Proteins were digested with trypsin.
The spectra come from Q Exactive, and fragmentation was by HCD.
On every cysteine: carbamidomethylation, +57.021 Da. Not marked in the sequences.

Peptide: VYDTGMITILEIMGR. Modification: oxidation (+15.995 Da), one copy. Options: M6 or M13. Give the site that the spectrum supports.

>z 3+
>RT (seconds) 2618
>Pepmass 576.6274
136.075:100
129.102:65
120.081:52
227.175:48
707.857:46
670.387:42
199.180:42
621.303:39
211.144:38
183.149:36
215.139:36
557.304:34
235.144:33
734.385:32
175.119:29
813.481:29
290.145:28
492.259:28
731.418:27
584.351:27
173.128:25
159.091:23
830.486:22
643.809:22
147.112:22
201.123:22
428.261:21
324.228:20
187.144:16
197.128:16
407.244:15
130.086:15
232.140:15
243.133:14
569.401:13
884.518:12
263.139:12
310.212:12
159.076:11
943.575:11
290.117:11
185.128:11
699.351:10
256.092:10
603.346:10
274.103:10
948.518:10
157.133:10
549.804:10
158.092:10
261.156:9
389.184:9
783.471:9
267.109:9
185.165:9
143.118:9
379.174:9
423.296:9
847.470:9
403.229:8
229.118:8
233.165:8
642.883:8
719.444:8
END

The signal assigned to y4 at 492.259, y5 at 621.303 and y6 at 734.385 is compatible with M13 and not with M6. The site is M13: VYDTGMITILEIM(ox)GR.

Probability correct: 99%
Ion assignments: 136.075 [imm Y] | 670.387 [y6-64] | 621.303 [y5] | 557.304 [y5-64] | 235.144 [a2] | 734.385 [y6] | 175.119 [y1] | 492.259 [y4] | 428.261 [y4-64] | 232.140 [y2] | 884.518 [y8-64] | 263.139 [b2] | 290.117 [int. TGM] | 256.092 [int. DTG-18] | 274.103 [int. DTG] | 948.518 [y8] | 158.092 [y1-17] | 783.471 [y7-64] | 379.174 [y3] | 847.470 [y7]